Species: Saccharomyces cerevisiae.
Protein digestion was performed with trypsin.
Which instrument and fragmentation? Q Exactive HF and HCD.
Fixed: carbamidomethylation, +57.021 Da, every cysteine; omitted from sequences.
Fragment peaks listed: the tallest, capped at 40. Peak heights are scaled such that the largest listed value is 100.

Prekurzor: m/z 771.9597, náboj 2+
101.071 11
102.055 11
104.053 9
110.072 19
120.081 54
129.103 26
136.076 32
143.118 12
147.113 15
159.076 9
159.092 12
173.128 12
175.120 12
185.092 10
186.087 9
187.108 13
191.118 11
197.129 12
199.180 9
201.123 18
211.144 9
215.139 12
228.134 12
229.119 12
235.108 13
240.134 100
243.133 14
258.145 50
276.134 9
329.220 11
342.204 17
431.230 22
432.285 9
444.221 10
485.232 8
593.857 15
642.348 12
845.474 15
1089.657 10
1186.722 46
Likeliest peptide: ASVVPSASSLVITALK, very likely, 90%
Modifications: none
Calculated mass: 1541.9029 Da
Mass error: +1.3 ppm
Explained intensity: 32%
Bond coverage: 6 of 15
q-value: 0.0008
From protein: Large ribosomal subunit protein uL11A (RPL12A, P0CX53)
Protein's organism: Saccharomyces cerevisiae
Observed mass: 1541.905 Da
Peak identities:
* 129.103 = y1-18
* 147.113 = y1
* 159.076 = b2
* 240.134 = b3-18
* 258.145 = b3
* 432.285 = y4
* 593.857 = y12^2
* 1089.657 = y11